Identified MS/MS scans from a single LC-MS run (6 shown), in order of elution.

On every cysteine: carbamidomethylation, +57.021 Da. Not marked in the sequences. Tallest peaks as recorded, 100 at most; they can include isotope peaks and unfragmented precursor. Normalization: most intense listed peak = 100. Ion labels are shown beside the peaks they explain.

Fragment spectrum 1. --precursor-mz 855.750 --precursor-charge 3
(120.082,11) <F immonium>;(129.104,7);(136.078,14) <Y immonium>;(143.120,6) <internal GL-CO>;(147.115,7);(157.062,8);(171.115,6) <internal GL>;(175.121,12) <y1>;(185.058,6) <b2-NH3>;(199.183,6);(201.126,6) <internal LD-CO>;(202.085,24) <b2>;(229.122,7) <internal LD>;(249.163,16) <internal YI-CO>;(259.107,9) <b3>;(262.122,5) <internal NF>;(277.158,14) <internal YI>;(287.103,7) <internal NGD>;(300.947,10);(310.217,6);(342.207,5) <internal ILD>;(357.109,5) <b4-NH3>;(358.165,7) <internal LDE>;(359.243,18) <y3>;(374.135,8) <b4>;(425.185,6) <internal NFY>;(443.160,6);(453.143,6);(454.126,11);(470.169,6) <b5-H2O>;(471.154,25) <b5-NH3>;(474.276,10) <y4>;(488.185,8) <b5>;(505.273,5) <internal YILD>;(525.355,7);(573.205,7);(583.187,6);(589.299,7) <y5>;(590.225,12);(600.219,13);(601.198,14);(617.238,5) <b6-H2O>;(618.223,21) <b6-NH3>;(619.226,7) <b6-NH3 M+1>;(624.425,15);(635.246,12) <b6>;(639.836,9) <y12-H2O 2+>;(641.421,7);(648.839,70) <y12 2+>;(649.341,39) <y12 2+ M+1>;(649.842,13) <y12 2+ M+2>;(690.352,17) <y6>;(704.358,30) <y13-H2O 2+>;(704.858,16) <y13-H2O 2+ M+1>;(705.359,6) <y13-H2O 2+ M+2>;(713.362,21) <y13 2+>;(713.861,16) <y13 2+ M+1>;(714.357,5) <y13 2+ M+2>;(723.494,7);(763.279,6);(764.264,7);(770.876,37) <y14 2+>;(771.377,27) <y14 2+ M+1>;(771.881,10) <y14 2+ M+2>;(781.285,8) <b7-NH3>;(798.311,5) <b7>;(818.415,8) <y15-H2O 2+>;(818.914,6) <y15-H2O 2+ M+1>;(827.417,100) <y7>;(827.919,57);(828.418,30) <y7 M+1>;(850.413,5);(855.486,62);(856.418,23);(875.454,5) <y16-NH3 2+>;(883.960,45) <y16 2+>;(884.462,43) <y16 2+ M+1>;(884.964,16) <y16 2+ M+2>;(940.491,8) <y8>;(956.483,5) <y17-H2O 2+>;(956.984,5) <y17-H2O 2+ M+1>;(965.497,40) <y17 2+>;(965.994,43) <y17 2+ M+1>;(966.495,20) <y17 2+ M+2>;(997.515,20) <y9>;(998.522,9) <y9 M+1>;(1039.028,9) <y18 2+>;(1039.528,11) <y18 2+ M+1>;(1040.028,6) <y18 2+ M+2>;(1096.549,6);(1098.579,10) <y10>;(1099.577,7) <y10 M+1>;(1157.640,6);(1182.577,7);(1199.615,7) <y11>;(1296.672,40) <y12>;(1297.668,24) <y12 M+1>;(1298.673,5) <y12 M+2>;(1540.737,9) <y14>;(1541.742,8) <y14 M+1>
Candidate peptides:
  SNGDNFYILDEPTTGLHTDDIAR at M+1, probability 0.99

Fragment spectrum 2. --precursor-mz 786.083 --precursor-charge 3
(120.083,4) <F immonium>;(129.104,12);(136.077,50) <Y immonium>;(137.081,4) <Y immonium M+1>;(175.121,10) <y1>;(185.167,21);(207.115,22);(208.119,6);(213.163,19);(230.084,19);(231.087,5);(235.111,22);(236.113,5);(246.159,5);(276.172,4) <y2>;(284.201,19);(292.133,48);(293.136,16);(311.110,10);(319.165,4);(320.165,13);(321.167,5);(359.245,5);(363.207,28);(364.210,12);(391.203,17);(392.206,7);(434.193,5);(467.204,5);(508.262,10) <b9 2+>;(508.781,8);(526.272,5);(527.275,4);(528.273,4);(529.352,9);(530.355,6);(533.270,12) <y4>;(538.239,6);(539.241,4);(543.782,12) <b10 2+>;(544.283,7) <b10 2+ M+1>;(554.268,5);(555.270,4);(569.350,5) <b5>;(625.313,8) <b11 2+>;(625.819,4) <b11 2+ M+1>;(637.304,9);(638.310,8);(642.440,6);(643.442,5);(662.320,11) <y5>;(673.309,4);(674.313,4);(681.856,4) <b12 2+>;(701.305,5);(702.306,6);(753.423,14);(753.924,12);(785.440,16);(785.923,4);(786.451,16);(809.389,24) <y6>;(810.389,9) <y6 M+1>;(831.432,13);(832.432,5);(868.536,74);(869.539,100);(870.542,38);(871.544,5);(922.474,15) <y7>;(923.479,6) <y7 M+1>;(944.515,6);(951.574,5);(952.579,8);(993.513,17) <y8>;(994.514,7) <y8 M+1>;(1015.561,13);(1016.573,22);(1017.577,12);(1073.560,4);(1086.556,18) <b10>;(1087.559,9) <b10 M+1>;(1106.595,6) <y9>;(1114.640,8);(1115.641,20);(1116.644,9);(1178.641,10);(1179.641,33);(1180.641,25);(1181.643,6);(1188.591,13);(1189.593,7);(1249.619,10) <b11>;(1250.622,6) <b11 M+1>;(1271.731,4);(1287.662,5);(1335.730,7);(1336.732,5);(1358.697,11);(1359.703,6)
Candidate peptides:
  RIEAVTSEEAYLALFEEQTR at M+1, probability 0.99

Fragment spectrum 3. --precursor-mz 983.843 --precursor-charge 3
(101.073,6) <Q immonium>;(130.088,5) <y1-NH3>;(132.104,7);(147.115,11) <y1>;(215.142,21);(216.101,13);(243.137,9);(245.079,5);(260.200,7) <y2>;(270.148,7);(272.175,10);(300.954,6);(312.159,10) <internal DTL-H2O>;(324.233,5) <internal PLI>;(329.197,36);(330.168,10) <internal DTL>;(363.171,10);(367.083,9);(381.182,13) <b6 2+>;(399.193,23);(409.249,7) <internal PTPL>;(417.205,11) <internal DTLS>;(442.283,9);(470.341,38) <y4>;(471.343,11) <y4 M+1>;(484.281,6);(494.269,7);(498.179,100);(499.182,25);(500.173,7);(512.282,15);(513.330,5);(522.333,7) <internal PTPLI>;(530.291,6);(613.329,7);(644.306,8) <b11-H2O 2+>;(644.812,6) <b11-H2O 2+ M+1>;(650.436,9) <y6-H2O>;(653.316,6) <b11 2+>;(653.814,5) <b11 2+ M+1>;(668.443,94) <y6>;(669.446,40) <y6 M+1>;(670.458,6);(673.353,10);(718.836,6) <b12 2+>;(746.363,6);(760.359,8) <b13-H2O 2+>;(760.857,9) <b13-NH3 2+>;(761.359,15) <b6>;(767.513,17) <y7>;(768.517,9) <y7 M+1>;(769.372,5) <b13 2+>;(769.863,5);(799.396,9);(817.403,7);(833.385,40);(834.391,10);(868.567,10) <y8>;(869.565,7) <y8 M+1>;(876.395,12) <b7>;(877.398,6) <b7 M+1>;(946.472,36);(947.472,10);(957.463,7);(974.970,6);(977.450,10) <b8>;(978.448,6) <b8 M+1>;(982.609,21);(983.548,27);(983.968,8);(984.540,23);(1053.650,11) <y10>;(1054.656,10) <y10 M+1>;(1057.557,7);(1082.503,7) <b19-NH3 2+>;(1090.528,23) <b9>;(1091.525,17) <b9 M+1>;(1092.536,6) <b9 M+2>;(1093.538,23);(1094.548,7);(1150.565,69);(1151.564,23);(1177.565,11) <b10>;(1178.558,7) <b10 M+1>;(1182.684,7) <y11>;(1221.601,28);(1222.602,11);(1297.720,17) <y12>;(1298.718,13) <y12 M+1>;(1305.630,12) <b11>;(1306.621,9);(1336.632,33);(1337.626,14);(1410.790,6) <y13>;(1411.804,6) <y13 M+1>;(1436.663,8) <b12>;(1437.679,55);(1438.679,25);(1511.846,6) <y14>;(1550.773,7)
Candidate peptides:
  AQERFEDTLSQMTLDEANTVPTPLIK at M+2, probability 0.99

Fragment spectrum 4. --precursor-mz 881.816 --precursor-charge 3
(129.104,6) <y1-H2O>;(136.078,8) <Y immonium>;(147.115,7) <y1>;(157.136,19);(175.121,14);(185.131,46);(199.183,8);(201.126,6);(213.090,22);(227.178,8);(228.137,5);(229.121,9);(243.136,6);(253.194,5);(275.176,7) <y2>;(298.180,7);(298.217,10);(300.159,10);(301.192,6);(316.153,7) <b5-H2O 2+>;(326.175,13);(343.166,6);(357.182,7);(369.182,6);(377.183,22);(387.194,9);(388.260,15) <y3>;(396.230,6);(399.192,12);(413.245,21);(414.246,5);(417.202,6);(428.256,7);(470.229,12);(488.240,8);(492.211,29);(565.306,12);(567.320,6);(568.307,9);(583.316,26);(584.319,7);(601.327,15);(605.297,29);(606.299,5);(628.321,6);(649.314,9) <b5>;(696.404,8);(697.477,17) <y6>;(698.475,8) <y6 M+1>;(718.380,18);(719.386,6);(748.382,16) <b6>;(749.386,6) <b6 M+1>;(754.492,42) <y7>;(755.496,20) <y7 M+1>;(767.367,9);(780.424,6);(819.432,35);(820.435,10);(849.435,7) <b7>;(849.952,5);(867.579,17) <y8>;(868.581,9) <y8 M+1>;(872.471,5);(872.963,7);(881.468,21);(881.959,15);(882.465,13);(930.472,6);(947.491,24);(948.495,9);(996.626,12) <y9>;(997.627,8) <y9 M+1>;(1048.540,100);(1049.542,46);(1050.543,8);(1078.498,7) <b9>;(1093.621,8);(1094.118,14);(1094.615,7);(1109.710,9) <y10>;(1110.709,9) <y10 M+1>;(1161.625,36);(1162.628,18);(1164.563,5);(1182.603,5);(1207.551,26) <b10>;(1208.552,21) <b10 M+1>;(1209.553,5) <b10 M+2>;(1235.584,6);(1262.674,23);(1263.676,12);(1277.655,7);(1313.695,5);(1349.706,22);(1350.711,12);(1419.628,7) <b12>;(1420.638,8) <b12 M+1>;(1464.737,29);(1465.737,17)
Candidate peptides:
  RSNYQVTNDEPDILEIGPLVIQK at M+2, probability 0.99

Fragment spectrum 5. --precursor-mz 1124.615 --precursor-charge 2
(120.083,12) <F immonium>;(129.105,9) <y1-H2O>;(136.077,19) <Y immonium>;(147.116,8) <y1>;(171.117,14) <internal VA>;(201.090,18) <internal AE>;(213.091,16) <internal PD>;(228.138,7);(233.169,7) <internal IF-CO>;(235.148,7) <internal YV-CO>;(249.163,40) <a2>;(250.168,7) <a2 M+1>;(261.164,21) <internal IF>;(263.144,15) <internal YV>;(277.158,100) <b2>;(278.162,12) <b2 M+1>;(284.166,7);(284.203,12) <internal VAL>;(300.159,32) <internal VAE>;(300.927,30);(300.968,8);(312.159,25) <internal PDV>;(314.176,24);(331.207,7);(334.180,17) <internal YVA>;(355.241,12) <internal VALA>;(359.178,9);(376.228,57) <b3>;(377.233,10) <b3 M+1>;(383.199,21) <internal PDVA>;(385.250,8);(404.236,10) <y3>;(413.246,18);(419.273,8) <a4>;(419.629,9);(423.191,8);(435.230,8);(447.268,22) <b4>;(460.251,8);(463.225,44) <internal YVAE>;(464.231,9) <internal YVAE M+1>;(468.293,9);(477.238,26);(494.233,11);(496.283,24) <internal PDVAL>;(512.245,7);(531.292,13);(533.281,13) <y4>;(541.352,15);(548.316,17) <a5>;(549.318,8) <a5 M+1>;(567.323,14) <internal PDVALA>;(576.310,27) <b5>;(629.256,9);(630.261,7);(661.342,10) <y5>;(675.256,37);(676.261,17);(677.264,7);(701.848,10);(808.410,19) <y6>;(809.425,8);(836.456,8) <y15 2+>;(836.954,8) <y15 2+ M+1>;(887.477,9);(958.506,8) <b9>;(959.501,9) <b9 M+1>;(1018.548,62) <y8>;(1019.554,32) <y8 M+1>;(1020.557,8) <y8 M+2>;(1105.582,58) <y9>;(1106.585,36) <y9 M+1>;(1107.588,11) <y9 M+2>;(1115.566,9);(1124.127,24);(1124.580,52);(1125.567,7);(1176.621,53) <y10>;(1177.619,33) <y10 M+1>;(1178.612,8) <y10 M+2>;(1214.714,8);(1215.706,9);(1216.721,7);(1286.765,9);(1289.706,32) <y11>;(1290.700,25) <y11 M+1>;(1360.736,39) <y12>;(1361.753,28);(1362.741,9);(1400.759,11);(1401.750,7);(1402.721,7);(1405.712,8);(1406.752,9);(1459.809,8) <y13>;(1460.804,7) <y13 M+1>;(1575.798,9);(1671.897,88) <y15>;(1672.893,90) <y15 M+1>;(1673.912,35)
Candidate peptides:
  IYVAEPDVALASPIFQEWAK at M+1, probability 0.90

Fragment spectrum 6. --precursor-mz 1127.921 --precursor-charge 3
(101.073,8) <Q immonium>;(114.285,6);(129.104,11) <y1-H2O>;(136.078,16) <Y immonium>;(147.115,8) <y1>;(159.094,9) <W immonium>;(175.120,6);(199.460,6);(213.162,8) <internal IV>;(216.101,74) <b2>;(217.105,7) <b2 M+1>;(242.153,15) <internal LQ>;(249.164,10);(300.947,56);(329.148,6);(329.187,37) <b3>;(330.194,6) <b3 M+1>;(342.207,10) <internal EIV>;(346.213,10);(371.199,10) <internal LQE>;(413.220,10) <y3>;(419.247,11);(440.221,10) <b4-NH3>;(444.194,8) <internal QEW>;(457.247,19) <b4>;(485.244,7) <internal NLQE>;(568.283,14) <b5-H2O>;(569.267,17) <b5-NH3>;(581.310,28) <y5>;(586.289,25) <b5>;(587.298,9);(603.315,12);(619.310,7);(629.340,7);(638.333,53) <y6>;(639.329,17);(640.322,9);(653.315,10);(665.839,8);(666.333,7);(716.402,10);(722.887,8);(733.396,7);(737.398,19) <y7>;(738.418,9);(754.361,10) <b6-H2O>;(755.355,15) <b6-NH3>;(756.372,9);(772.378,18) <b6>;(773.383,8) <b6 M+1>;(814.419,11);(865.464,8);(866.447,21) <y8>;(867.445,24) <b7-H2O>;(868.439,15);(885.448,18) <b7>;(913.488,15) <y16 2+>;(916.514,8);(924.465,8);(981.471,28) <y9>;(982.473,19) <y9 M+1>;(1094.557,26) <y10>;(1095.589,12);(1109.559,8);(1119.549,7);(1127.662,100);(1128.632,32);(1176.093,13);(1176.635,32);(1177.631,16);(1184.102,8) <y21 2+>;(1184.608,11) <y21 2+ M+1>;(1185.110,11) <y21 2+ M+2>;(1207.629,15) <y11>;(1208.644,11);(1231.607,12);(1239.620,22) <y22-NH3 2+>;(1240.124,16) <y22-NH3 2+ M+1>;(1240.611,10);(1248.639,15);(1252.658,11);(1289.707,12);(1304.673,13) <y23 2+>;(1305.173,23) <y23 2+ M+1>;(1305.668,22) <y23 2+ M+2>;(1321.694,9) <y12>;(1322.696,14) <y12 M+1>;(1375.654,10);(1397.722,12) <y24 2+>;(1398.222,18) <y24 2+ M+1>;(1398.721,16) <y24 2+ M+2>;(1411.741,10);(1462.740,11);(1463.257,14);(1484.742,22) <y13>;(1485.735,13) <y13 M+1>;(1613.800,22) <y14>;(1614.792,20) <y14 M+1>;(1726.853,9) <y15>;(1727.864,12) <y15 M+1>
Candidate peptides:
  TNLQEWLQQNGEIVIEYNLLDEVGPAHEK at M+2, probability 0.95

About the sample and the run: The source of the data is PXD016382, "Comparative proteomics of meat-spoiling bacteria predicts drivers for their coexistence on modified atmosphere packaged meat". Conditions of this sample: material: bacterial cells; medium: meat simulation medium; time: exponential growth phase. Protease: trypsin. MS instrument: Q Exactive HF-X | fragmentation: HCD.